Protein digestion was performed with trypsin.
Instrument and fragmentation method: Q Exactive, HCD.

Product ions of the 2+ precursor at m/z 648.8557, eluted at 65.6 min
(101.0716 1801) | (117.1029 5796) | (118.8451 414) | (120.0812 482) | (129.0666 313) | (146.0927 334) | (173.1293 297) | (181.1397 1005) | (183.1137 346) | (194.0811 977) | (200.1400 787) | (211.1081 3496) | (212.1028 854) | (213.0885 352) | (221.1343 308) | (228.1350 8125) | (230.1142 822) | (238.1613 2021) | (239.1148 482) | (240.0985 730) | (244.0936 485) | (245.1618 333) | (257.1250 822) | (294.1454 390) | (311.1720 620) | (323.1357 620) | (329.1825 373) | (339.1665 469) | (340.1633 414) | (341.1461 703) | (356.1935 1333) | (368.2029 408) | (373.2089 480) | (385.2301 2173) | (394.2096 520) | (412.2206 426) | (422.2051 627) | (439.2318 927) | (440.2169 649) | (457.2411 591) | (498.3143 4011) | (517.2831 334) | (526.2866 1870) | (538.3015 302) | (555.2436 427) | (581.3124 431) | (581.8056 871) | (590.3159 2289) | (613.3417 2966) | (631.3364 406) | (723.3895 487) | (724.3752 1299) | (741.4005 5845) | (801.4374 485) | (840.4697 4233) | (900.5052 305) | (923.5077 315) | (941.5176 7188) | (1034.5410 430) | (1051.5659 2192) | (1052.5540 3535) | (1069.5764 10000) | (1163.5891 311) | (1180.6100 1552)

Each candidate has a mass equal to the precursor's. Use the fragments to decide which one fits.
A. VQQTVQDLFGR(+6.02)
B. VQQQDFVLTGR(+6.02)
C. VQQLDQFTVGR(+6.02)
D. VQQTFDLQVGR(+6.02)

Best fit: A
b and y ions with a match: 12 for A, 6 for B, 6 for C and 8 for D.

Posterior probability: 0.99
Peak annotations: y1+ at 181.1397, y2+ at 238.1613, y3+ at 385.2301, y4+ at 498.3143, y5+ at 613.3417, y6+ at 741.4005, y7+ at 840.4697, y8+ at 941.5176, y9+ at 1069.5764, b2+ at 228.1350, b3+ at 356.1935, b4+ at 457.2411, y2-NH3+ at 221.1343, y3-NH3+ at 368.2029, y6-H2O+ at 723.3895, y6-NH3+ at 724.3752, y7-NH3++ at 412.2206, y8-H2O+ at 923.5077, y9-H2O+ at 1051.5659, y9-NH3+ at 1052.5540, y9-H2O++ at 526.2866, y10-NH3+ at 1180.6100, y10-H2O++ at 590.3159, b2-NH3+ at 211.1081, b3-NH3+ at 339.1665, b4-H2O+ at 439.2318, b4-NH3+ at 440.2169, b5-H2O+ at 538.3015, a2+ at 200.1400, int. QT-H2O at 212.1028, int. QT at 230.1142, int. QD at 244.0936, int. QQ at 257.1250, int. QTV-H2O at 311.1720, int. QTV at 329.1825, imm. Q at 101.0716, imm. F at 120.0812